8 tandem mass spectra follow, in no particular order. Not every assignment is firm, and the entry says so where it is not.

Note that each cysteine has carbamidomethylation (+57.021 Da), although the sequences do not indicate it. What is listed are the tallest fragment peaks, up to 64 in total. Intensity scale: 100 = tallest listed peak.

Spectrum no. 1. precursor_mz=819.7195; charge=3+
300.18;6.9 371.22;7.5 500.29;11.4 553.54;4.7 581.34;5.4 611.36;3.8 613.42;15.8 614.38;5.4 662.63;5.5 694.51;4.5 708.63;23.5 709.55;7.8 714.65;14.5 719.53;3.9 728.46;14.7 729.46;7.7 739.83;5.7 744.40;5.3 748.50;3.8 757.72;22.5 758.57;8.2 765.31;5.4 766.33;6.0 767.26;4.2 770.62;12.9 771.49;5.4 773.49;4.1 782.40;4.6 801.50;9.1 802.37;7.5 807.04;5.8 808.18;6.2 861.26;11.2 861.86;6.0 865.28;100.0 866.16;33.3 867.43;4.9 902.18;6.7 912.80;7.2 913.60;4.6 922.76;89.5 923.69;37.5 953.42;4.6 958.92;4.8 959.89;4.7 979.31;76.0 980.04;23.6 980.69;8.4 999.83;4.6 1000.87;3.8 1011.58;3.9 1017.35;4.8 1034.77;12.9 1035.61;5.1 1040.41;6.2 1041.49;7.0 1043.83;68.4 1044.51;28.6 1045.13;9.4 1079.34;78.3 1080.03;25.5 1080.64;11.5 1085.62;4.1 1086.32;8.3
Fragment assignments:
300.18 → b_3
371.22 → b_4
500.29 → b_5
611.36 → y_4
613.42 → b_6
614.38 → b_6+i
708.63 → y_12^2
714.65 → b_14-H2O^2
728.46 → b_7
729.46 → b_7+i
757.72 → y_20^3
865.28 → y_15^2
922.76 → y_16^2
979.31 → y_17^2
1011.58 → y_8
1034.77 → y_18-H2O^2
1041.49 → b_10
1043.83 → y_18^2
1079.34 → y_19^2
Shortlist:
#1 DALAELDPSEPHAVTDALFCER as its M+1 isotope (confidence 0.90)
PTMs: only the fixed ones
Explained intensity: 59%
Backbone bonds with an ion: 9 of 21
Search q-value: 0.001
From protein: Nucleotide-diphospho-sugar transferase domain-containing protein (CHLRE_07g347750v5, A0A2K3DL22)
Protein positions: 146-167
Taxon: Chlamydomonas reinhardtii

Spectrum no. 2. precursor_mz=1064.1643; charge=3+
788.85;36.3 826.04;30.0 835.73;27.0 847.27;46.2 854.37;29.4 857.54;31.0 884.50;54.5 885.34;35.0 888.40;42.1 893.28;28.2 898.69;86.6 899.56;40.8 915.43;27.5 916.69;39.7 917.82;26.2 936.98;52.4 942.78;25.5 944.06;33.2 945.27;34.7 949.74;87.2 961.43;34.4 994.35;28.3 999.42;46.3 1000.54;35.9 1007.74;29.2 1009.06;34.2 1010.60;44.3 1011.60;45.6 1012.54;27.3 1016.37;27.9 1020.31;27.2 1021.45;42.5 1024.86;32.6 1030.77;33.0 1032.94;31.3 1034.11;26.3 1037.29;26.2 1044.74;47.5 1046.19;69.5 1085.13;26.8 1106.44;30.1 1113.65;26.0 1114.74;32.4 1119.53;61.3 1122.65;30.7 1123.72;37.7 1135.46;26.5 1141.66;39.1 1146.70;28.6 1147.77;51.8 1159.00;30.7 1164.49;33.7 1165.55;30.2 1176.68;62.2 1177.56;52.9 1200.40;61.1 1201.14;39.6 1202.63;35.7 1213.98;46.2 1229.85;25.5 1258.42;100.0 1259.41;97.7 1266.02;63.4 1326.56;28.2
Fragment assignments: -
Shortlist: none found

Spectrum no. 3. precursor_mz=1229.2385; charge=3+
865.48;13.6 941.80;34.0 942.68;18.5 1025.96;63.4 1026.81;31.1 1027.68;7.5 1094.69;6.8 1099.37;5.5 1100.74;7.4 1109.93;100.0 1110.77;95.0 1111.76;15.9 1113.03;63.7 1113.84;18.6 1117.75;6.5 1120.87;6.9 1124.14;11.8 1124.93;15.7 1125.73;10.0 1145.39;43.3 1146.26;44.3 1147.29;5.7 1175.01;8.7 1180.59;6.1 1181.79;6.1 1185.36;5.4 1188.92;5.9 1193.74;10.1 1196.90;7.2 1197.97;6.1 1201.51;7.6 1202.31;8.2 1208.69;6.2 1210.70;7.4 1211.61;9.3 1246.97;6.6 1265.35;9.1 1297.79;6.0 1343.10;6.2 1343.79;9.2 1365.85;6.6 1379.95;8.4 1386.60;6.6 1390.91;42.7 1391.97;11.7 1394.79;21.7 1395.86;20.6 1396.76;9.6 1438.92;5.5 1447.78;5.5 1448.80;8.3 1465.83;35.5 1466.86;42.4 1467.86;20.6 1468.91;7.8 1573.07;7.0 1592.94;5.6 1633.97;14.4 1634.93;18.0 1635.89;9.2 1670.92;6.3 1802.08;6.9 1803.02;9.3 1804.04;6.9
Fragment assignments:
1100.74 → y_21-H2O^2
1109.93 → y_21^2
1145.39 → y_22^2
1180.59 → y_23^2
1193.74 → b_26^2
1208.69 → b_13-H2O
1297.79 → y_11
1394.79 → b_15
1395.86 → b_15+i
1447.78 → b_16-H2O
1465.83 → b_16
1633.97 → b_18
1634.93 → b_18+i
1802.08 → b_20
1803.02 → b_20+i
Shortlist:
#1 ELVLGDLGEGGDAPAAPAPAPEADDGMEM[Oxidation]SLDLDLSK as its M+3 isotope (confidence 0.30)
#2 ELVLGDLGEGGDAPAAPAPAPEADDGM[Oxidation]EMSLDLDLSK as its M+3 isotope (confidence 0.30)
Localization is not certain.

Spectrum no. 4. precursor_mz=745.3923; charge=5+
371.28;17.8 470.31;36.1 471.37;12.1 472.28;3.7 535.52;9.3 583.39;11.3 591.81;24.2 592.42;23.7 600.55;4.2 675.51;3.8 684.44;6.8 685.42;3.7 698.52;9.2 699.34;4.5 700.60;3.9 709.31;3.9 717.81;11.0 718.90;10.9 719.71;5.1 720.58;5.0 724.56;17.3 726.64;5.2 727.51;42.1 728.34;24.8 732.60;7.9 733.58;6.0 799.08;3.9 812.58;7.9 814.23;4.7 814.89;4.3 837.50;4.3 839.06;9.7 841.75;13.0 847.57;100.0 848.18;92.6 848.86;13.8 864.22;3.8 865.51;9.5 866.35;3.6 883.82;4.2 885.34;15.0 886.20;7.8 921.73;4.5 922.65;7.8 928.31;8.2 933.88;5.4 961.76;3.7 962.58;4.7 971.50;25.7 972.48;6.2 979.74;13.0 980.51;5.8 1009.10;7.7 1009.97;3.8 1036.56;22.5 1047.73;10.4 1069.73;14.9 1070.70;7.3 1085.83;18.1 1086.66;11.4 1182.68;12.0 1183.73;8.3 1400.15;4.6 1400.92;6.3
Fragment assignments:
371.28 → y_3
470.31 → y_4 or b_4
535.52 → b_9^2
583.39 → y_5
591.81 → b_10^2
684.44 → b_6
685.42 → b_6+i
698.52 → y_6
699.34 → y_6+i
812.58 → b_7
847.57 → y_22^3
885.34 → y_23^3
1069.73 → b_9
1070.70 → b_9+i
1182.68 → b_10
1183.73 → b_10+i
Shortlist:
#1 VIEQTLQEQLPDDFQTAEYLLEHGLLDLVVPR as its M+1 isotope (confidence 0.85)
PTMs: none
Explained intensity: 35%
Backbone bonds with an ion: 7 of 31
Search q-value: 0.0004
From protein: CoA carboxyltransferase N-terminal domain-containing protein (CHLRE_12g484000v5, A0A2K3D1L8)
Protein positions: 278-309
Taxon: Chlamydomonas reinhardtii

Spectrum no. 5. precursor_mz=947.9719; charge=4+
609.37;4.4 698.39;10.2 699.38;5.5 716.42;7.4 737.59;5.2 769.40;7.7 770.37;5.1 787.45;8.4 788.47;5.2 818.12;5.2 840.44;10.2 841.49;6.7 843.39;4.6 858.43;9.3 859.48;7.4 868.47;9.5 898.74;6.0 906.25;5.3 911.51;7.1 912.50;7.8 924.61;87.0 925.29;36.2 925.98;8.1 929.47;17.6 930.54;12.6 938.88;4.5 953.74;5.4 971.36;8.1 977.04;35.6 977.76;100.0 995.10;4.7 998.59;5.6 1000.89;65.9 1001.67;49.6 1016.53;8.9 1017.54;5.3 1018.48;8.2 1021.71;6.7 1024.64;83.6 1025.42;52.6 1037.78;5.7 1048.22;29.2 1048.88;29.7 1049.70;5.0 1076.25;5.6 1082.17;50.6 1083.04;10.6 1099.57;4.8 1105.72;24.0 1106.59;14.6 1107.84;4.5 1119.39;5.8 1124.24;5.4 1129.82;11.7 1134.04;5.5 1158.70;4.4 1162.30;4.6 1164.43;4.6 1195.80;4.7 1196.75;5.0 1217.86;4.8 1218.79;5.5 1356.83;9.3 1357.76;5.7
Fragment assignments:
698.39 → b_9-H2O
699.38 → b_9-H2O+i
716.42 → b_9
769.40 → b_10-H2O
787.45 → b_10
788.47 → b_10+i
840.44 → b_11-H2O
858.43 → b_11
868.47 → y_25^3
911.51 → b_12-H2O
924.61 → y_27^3
929.47 → b_12
930.54 → b_12+i
977.04 → y_29^3
1000.89 → y_30^3
1016.53 → b_13
1017.54 → b_13+i
1024.64 → y_31^3
1048.22 → y_32^3
1196.75 → b_27^2
1217.86 → y_23^2
Shortlist:
#1 AADGSAATAAAASPAPAPAPKPAPLHMTFDDGRGDGDVLK as its M+3 isotope (confidence 0.75)

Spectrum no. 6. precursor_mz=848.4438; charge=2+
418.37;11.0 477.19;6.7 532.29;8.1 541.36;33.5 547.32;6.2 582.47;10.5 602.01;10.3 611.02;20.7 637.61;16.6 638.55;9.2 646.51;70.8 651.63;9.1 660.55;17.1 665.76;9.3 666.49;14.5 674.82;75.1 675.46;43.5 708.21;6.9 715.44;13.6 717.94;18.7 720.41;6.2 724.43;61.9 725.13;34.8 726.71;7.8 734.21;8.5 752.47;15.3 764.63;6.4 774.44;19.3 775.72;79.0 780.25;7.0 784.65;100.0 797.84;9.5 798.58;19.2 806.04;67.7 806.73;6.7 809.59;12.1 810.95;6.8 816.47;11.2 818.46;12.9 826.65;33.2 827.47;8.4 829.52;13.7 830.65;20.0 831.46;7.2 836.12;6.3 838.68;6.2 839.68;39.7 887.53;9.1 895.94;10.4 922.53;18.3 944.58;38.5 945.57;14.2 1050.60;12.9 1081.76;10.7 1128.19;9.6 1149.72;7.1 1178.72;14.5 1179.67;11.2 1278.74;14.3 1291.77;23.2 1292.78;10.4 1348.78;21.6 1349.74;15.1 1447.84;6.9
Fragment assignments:
418.37 → y_3
541.36 → y_9^2
547.32 → y_4
637.61 → y_11-H2O^2
646.51 → y_5
674.82 → y_12^2
717.94 → b_13^2
724.43 → y_13^2
752.47 → b_7
774.44 → y_6
775.72 → b_14^2
809.59 → b_8
839.68 → p-H2O^2
887.53 → y_7
922.53 → b_9
944.58 → y_8
945.57 → y_8+i
1050.60 → b_10
1081.76 → y_9
1149.72 → b_11
1178.72 → y_10
1179.67 → y_10+i
1278.74 → b_12
1291.77 → y_11
1292.78 → y_11+i
1348.78 → y_12
1349.74 → y_12+i
1447.84 → y_13
Shortlist:
#1 TFVGP[Oxidation]PHGIQVERDK (confidence 0.65)
#2 TFVGPP[Oxidation]HGIQVERDK (confidence 0.10)
Localization is not certain.

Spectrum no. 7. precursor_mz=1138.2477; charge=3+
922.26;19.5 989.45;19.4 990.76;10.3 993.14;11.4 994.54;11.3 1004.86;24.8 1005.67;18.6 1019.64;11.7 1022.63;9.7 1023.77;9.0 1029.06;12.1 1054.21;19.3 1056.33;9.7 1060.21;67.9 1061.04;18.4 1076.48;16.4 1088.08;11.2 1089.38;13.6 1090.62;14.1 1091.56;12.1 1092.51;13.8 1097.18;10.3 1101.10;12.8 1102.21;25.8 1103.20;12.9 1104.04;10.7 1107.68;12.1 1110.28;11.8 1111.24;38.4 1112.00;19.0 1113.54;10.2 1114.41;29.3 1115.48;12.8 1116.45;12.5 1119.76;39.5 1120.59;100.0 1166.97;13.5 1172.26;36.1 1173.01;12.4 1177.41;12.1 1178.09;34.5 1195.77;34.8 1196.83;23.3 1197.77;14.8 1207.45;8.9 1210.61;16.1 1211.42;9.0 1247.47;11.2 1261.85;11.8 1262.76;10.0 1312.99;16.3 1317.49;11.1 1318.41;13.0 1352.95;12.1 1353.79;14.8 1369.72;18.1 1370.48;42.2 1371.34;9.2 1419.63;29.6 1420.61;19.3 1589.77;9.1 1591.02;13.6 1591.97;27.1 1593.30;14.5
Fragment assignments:
990.76 → y_17^2
1060.21 → y_28^3
1261.85 → y_22^2
1353.79 → y_11
1369.72 → y_24^2
Shortlist:
#1 FSPDKVDTMIVQAIGLLDDLDKELNTYAMR as its M+1 isotope (confidence 0.40)

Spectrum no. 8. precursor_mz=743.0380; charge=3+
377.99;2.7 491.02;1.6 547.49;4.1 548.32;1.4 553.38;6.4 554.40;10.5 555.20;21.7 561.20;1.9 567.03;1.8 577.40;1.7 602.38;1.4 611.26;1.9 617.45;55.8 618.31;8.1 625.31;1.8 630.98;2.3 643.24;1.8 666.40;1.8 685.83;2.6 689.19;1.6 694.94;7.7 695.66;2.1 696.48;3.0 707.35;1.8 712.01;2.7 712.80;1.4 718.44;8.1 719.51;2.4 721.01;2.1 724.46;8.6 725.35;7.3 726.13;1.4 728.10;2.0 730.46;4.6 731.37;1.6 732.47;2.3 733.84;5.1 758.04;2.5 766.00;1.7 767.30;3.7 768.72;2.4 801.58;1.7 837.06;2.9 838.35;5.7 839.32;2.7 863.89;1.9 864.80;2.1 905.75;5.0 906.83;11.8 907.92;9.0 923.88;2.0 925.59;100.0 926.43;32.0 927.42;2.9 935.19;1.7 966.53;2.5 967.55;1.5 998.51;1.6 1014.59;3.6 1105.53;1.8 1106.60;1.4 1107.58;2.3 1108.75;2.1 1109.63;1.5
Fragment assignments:
554.40 → b_7
630.98 → y_17^2
694.94 → y_19^2
696.48 → b_9
730.46 → y_20^2
837.06 → y_23^2
838.35 → b_11
839.32 → b_11+i
966.53 → b_13
967.55 → b_13+i
1014.59 → y_28^2
Shortlist:
#1 VVAAAAAAAAAGAGASAGGGGGAGGSGQGR as its M+1 isotope (confidence 0.90)
PTMs: none
Explained intensity: 12%
Backbone bonds with an ion: 6 of 29
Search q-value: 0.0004
From protein: Symplekin (CHLRE_02g099200v5, A0A2K3E241)
Protein positions: 887-916
Taxon: Chlamydomonas reinhardtii

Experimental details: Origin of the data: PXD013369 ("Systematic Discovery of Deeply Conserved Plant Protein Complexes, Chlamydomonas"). Derived from Chlamydomonas reinhardtii. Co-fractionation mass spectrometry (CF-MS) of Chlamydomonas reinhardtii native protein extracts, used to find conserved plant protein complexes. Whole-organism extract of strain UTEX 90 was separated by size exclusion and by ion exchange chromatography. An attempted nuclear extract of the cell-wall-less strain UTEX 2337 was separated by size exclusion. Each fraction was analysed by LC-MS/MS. Enzyme: trypsin. Fragment masses are of low resolution, good to about 0.5 m/z.